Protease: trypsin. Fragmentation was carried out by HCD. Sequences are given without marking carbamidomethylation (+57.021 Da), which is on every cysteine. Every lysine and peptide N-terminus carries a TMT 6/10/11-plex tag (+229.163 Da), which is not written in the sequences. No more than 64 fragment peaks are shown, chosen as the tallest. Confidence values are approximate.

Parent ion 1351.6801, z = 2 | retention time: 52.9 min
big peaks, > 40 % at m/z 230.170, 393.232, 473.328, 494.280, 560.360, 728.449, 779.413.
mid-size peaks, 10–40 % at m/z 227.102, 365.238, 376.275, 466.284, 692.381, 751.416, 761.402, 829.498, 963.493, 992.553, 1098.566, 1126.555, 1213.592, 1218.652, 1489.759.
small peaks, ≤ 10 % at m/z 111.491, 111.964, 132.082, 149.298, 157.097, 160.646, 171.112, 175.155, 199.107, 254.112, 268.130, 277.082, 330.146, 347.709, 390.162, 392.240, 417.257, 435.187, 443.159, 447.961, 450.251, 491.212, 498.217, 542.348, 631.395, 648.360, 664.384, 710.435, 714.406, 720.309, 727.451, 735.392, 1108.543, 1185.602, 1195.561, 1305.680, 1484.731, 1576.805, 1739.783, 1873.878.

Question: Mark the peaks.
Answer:
376.275  y1 +K
473.328  y2 +P
560.360  y3 +S
631.395  y4 +A
728.449  y5 +P
829.498  y6 +T
992.553  y7 +Y
1218.652  y9 +PE
1305.680  y10 +S
1489.759  y12 +PS
1576.805  y13 +S
393.232  b1 +Y
494.280  b2 +T
692.381  b4 +PT
779.413  b5 +S
963.493  b7 +PS
1126.555  b8 +Y
1213.592  b9 +S
1873.878  b15
542.348  y3-H2O
710.435  y5-H2O
761.402  b5-H2O
1108.543  b8-H2O
365.238  a1
466.284  a2
664.384  a4
751.416  a5
1098.566  a8
1185.602  a9
171.112  int TP-CO
199.107  int TP
227.102  int PE
390.162  int PEY
435.187  int SPSY
491.212  int PEYT
498.217  int PSSPE
230.170  intact tag

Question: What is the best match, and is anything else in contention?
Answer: YTPTSPSYSPSSPEYTPASPK - confident

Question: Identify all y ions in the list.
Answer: y1, y2, y3, y4, y5, y6, y7, y9, y10, y12 and y13.